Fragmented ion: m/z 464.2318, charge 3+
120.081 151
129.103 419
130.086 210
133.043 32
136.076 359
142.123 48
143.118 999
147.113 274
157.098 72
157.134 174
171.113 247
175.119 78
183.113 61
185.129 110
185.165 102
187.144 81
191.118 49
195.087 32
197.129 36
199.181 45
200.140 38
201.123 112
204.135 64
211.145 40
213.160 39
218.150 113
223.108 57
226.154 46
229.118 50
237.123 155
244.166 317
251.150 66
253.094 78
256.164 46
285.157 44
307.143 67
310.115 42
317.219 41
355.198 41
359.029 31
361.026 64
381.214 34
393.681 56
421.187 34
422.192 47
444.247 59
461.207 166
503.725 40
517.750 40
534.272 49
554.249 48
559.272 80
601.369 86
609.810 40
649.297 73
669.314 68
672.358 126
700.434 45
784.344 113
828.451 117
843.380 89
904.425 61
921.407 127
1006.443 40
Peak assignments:
- y1 +K, 147.113
- y2 +C[+57.0215], 307.143
- y3 +N, 421.187
- y4 +L, 534.272
- y5 +D, 649.297
- y6(2+) +H, 393.681
- y7 +G, 843.380
- y7(2+), 422.192
- y8 +Y, 1006.443
- y8(2+), 503.725
- y9(2+) +T, 554.249
- b2 +AV, 171.113
- y1-H2O, 129.103
- y1-NH3, 130.086
- a2, 143.118
- internal-GHD, 310.115
- imm. C(cam), 133.043
- imm. Y, 136.076
Match: AVITYGHDLNC[+57.0215]K (99%)
Modifications: carbamidomethylation on C11 | Formula: C60H95N17O19S | Theoretical neutral mass: 1389.6711 Da | Precursor error: +1.8 ppm | Intensity explained: 46% | Cleavages seen: 10 of 11 | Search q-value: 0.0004 | Neutral mass: 1389.674 Da | Order taken from the database: A1-V2

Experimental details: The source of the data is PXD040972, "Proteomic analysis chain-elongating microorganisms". Sample conditions: organism: Clostridium kluyveri-dominated enrichment culture; material: cell pellet; medium: mineral medium. Proteolysis: trypsin. Spectra were acquired by HCD fragmentation; the instrument was Q Exactive.